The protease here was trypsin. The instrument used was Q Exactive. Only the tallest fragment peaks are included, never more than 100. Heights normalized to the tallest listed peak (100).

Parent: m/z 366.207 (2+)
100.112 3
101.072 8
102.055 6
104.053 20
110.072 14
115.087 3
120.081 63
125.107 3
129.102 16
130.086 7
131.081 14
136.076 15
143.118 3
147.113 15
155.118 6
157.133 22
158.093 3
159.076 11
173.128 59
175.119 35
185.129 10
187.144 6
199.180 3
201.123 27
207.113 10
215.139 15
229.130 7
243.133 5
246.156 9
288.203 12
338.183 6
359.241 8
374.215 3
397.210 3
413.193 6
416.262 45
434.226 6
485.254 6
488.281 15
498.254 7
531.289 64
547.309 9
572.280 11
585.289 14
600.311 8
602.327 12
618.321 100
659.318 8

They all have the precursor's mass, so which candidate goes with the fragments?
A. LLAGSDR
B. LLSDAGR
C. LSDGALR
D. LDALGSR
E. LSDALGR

Answer: C
b and y ions with a match: 2 for A, 2 for B, 7 for C, 2 for D and 5 for E.

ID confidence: 0.99
Matched peaks: internal-AL-CO = 157.133; y(1)-NH3 = 158.093; a(2) = 173.128; y(1) = 175.119; internal-AL = 185.129; b(2) = 201.123; y(2) = 288.203; y(3) = 359.241; y(4) = 416.262; y(5) = 531.289; y(6)-H2O = 600.311; y(6) = 618.321